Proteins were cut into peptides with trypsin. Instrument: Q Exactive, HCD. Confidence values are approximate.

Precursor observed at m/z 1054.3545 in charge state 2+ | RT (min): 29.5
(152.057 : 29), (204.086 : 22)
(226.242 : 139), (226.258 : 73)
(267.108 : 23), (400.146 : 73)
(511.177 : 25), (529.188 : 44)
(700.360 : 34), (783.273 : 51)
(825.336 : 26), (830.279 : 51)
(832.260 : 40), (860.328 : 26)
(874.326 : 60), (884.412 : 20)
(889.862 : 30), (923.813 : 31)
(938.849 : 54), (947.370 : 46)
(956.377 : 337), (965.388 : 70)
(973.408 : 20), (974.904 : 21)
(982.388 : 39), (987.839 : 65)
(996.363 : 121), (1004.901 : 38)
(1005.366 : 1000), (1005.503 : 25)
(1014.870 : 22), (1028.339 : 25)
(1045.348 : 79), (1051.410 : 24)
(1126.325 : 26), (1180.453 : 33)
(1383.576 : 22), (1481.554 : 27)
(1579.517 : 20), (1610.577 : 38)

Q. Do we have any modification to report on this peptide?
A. Yes. Reportable: phosphorylation on S7 and phosphorylation on S9.

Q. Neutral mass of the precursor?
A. 2106.694 Da, the result of (m/z minus 1.00728) times 2.

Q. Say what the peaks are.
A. 267.11 [internal-EH] | 400.15 [y3+] | 511.18 [y4-H2O+] | 529.19 [y4+] | 700.36 [b6+] | 783.27 [y13-H3PO4++] | 830.28 [y7+] | 832.26 [y13++] | 874.33 [b15-H3PO4++] | 884.41 [b8-H3PO4+] | 938.85 [b16-H3PO4++] | 982.39 [b8+] | 987.84 [b16++] | 1005.37 [precursor-H3PO4++] | 1028.34 [y9-H3PO4+] | 1045.35 [precursor-H2O++] | 1051.41 [b9-H3PO4+] | 1126.33 [y9+] | 1180.45 [b10-H3PO4+] | 1579.52 [b13+] | 1610.58 [b14-H3PO4+]

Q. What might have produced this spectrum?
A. LSEDVRS[Phospho]DS[Phospho]EGEDEHED [very strong, 99%]

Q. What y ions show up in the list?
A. y3, y4, y7, y9 and y13.

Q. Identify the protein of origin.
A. Ceramide synthase 1 LOH3 (LOH3, Q6NQI8), residues 292 to 308.

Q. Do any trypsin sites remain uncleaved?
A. The number of missed sites is 1: after R6.